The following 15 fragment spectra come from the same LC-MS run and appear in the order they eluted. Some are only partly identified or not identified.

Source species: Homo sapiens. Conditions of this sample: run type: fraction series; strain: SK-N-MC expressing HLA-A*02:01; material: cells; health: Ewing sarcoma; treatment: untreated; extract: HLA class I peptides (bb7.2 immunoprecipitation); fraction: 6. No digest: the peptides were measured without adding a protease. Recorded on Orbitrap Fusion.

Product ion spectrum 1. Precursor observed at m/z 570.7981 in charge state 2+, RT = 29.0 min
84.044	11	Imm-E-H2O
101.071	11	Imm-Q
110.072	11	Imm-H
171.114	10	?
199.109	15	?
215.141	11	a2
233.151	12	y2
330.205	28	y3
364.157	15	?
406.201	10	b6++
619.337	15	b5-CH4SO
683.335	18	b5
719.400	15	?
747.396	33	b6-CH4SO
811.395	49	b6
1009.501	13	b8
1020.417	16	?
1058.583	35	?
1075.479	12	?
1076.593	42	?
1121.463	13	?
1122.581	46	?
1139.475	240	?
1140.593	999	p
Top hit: ELM[Oxidation]RHQPTL
Match probability: 90%
Calculated monoisotopic mass: 1139.5757 Da
Share of listed intensity explained: 73%
Protein match: E3 ubiquitin-protein ligase HUWE1 (HUWE1, Q7Z6Z7)
Residues the ladder does not order: E1-H5

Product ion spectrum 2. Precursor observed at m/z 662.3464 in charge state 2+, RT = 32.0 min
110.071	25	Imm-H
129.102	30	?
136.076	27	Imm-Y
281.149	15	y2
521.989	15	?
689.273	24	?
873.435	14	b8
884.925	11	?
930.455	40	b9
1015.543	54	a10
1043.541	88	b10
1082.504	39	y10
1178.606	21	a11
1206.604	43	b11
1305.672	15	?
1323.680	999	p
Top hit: KIHDGQHGGIYV
Match probability: 90%
Calculated monoisotopic mass: 1322.6731 Da
Share of listed intensity explained: 93%
Protein match: F-box only protein 11 (FBXO11, Q86XK2)
Residues the ladder does not order: K1-I2, H3-G8

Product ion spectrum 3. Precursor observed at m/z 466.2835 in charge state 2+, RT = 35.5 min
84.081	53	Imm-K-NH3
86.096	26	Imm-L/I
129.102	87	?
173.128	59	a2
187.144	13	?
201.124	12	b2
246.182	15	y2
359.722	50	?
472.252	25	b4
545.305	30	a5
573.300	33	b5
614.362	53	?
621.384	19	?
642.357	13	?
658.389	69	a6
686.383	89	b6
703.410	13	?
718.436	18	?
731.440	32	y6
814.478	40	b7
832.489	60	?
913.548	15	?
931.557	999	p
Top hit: SLDRTIKV
Match probability: 99%
Calculated monoisotopic mass: 930.5498 Da
Share of listed intensity explained: 81%
Protein match: Coatomer subunit beta' (COPB2, P35606)
Residues the ladder does not order: S1-L2, D3-R4

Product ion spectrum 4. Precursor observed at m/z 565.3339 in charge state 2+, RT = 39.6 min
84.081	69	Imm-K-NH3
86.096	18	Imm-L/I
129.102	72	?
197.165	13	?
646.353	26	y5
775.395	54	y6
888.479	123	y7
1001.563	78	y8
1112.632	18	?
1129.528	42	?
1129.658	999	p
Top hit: KLLETERQL
Match probability: 50%
Other candidates: KLLEREKDV (10%); something unlisted (40%)
Another sequence also explains some of the peaks.

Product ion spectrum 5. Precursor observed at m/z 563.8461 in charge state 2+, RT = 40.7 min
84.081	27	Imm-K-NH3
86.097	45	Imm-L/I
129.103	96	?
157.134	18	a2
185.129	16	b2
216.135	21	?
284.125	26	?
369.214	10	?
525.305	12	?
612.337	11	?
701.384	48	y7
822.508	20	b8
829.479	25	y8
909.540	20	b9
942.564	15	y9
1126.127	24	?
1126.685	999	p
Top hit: ALIKPDAISKA
Match probability: 90%
Calculated monoisotopic mass: 1125.6758 Da
Share of listed intensity explained: 86%
Protein match: Nucleoside diphosphate kinase homolog 7 (NME7, Q9Y5B8)
Residues the ladder does not order: A1-L2, P5-I8, K10-A11

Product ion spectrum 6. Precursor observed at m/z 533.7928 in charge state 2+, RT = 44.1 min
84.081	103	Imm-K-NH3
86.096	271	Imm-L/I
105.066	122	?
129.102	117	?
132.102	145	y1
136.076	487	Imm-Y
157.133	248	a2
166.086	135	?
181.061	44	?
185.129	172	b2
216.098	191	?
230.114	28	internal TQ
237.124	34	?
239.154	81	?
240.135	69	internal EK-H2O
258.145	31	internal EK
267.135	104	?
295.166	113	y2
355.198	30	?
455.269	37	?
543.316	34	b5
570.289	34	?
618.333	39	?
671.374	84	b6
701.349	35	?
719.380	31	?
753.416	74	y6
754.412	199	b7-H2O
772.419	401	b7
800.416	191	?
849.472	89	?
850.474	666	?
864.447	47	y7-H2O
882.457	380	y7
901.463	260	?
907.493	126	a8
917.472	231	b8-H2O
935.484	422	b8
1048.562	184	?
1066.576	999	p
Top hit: ALEKTQTYL
Match probability: 99%
Calculated monoisotopic mass: 1065.5706 Da
Share of listed intensity explained: 66%
Protein match: BBSome complex assembly protein BBS10 (BBS10, Q8TAM1)
Residues the ladder does not order: A1-L2, K4-T5

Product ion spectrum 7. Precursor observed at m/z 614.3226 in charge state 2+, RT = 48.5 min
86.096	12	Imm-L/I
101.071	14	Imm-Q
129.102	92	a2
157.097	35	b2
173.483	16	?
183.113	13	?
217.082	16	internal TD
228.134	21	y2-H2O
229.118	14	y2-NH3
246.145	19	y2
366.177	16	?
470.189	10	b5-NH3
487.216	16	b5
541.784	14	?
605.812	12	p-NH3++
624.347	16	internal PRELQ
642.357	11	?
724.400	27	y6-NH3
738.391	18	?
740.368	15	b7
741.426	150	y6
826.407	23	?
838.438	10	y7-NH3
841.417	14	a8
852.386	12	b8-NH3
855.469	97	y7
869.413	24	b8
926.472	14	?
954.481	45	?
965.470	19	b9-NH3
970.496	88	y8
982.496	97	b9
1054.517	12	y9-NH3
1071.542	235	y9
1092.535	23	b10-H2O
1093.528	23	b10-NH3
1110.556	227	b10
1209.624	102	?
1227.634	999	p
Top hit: GVTDNPRELQV
Match probability: 99%
Calculated monoisotopic mass: 1226.6255 Da
Share of listed intensity explained: 90%
Protein match: Modulator of apoptosis 1 (MOAP1, Q96BY2)
Residues the ladder does not order: G1-V2, P6-R7

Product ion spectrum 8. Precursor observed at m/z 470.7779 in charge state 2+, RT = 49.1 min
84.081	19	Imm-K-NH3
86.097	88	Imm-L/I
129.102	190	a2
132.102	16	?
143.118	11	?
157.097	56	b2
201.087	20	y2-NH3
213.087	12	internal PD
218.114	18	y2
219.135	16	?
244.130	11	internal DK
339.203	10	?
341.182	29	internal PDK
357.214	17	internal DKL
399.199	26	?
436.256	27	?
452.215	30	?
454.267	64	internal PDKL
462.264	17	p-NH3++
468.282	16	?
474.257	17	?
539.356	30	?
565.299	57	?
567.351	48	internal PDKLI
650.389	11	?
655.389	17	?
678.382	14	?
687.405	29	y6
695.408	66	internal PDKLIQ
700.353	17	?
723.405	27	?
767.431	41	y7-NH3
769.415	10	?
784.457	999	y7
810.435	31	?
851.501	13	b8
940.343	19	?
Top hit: GVPDKLIQA
Match probability: 99%
Calculated monoisotopic mass: 939.5389 Da
Share of listed intensity explained: 81%
Protein match: Ecotropic viral integration site 5 protein homolog (EVI5, O60447)
Residues the ladder does not order: G1-V2, D4-I7
Probable co-eluting peptide: KLPEPSASL/2 at m/z 471.27, with 132.10 [y1] | 219.14 [y2] | 468.28 [b4] | 474.26 [y5] | 700.35 [y7] | 723.41 [b7] | 810.44 [b8]

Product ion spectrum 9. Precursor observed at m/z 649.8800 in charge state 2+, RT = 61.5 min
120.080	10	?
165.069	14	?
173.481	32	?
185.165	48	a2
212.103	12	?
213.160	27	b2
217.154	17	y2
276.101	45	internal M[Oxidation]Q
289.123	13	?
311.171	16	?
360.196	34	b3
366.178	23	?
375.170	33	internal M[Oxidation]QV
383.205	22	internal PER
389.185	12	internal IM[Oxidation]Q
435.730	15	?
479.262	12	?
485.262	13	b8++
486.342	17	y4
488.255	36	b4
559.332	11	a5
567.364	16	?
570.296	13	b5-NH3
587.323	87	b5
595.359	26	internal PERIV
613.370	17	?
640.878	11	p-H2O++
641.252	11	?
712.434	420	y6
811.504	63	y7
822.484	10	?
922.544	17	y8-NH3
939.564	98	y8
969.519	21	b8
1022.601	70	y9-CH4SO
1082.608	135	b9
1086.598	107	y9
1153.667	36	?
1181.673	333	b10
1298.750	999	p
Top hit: VIM[Oxidation]QVPERIVV
Match probability: 99%
Calculated monoisotopic mass: 1297.7428 Da
Share of listed intensity explained: 92%
Protein match: Mitochondrial fission factor (MFF, Q9GZY8)
Residues the ladder does not order: V1-I2, P6-E7

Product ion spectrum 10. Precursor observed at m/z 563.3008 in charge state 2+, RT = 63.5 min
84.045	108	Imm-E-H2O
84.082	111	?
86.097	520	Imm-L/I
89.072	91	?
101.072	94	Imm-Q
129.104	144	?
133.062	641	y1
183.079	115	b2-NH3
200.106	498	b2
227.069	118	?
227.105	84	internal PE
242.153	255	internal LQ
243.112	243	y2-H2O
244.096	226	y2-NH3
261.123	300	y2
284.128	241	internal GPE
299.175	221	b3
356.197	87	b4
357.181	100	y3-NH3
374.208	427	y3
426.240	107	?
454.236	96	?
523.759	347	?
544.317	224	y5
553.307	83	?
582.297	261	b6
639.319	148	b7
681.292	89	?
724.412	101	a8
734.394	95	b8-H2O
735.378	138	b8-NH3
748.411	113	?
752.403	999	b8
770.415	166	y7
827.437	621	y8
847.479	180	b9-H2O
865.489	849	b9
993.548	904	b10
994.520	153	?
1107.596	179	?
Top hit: AQVGPEGILQN
Match probability: 99%
Calculated monoisotopic mass: 1124.5826 Da
Share of listed intensity explained: 84%
Protein match: Regulator of nonsense transcripts 1 (UPF1, Q92900)
Residues the ladder does not order: A1-Q2, P5-E6

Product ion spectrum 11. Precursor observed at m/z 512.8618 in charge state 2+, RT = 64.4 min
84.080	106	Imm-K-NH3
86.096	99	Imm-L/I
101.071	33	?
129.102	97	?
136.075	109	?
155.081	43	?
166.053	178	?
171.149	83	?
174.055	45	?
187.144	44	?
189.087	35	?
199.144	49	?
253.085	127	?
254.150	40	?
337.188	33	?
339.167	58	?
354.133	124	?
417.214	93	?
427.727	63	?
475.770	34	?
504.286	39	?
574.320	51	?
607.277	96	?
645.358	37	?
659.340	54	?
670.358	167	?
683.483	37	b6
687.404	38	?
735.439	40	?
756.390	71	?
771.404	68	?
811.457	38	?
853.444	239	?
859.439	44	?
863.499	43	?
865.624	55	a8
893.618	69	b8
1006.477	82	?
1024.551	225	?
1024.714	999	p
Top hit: KLLKTVPII
Match probability: 90%
Calculated monoisotopic mass: 1023.7056 Da
Share of listed intensity explained: 34%
Protein match: Phosphatidylinositol-binding clathrin assembly protein (PICALM, Q13492)
Residues the ladder does not order: K1-V6, P7-I8

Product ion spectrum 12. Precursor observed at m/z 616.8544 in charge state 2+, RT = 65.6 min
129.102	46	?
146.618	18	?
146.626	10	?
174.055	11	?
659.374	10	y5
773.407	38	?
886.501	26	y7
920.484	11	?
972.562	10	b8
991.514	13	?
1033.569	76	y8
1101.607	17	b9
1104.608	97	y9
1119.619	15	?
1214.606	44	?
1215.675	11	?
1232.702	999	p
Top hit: KAFNIRLEEL
Match probability: 99%
Calculated monoisotopic mass: 1231.6925 Da
Share of listed intensity explained: 85%
Protein match: DNA damage-binding protein 1 (DDB1, Q16531)
Residues the ladder does not order: N4-I5, R6-E8

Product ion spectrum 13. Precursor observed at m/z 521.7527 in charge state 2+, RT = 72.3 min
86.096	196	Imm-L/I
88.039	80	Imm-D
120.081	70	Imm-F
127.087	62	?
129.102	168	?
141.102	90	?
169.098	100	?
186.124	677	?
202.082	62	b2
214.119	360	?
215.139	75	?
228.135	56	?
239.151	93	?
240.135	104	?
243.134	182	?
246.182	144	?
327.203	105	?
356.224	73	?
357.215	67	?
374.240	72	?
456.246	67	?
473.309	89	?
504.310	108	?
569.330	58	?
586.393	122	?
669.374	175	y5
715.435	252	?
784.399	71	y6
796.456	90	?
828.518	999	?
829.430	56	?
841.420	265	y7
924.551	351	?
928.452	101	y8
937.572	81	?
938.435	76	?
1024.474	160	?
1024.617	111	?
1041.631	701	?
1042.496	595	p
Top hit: NSGDFRFSL
Match probability: 90%
Calculated monoisotopic mass: 1041.4880 Da
Share of listed intensity explained: 22%
Protein match: E3 ubiquitin-protein ligase RLIM (RLIM, Q9NVW2)
Residues the ladder does not order: F5-L9
Probable co-eluting peptide: NVLEIVQKV/2 at m/z 521.32, with 214.12 [b2] | 246.18 [y2] | 327.20 [b3] | 374.24 [y3] | 456.25 [b4] | 473.31 [y4] | 569.33 [b5] | 586.39 [y5] | 715.44 [y6] | 796.46 [b7] | 828.52 [y7] | 924.55 [b8]

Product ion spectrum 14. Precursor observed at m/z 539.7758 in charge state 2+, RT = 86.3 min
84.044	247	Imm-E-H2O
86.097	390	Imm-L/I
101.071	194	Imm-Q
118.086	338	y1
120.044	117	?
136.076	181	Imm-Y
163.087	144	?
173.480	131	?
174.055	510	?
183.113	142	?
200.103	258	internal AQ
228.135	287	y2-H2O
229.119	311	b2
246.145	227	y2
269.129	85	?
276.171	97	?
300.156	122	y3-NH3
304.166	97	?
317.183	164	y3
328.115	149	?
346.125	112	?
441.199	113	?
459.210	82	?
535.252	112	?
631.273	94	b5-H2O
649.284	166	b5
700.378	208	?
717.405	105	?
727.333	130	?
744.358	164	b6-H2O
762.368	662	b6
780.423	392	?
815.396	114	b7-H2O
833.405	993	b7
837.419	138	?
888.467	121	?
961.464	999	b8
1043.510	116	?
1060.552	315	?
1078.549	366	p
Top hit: DLQYELAQV
Match probability: 99%
Calculated monoisotopic mass: 1077.5342 Da
Share of listed intensity explained: 65%
Protein match: Dynein regulatory complex subunit 4 (GAS8, O95995)
Residues the ladder does not order: D1-L2, Q3-E5

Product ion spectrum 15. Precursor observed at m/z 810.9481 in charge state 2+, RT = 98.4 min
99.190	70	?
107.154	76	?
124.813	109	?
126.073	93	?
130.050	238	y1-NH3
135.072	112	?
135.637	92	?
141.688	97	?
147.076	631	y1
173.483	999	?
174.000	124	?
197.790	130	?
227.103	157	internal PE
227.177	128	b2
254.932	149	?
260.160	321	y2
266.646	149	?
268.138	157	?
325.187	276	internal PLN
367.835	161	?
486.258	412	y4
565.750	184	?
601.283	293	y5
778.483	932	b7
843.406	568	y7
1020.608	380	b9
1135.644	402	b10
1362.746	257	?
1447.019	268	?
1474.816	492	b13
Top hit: LLQPLNVEIDPEIQ
Match probability: 90%
Calculated monoisotopic mass: 1619.8770 Da
Share of listed intensity explained: 62%
Protein match: Keratin, type II cytoskeletal 1 (KRT1, P04264)
Residues the ladder does not order: Q3-V7, E8-I9, P11-E12